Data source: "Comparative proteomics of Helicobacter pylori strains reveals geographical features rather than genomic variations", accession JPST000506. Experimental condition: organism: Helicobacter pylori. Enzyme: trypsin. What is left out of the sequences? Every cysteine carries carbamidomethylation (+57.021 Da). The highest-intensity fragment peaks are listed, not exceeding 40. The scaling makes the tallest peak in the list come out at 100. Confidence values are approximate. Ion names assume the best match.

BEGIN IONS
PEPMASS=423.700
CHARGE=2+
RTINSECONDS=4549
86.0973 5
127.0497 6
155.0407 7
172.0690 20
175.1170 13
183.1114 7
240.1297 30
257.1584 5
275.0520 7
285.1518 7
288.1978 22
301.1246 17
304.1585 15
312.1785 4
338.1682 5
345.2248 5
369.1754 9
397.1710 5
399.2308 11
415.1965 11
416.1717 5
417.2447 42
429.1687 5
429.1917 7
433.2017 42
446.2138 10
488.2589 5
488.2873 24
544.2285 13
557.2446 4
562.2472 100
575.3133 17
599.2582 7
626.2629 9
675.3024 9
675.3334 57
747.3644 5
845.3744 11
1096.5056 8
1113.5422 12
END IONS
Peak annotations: y1+ +R at 175.1170 | y2+ +E at 304.1585 | y3+ +E at 433.2017 | y4+ +E at 562.2472 | y5+ +I at 675.3334 | y5++ at 338.1682 | b2+ +GN at 172.0690 | b3+ +I at 285.1518 | y3-H2O+ at 415.1965 | y3-NH3+ at 416.1717 | y4-H2O+ at 544.2285 | b4-NH3+ at 397.1710 | a3+ at 257.1584 | imm L/I at 86.0973
Best candidate: GNIEEER [firm]
Modified residues: none | Cleavages seen: 5 of 6 | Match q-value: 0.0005 | Measured neutral mass: 845.385 Da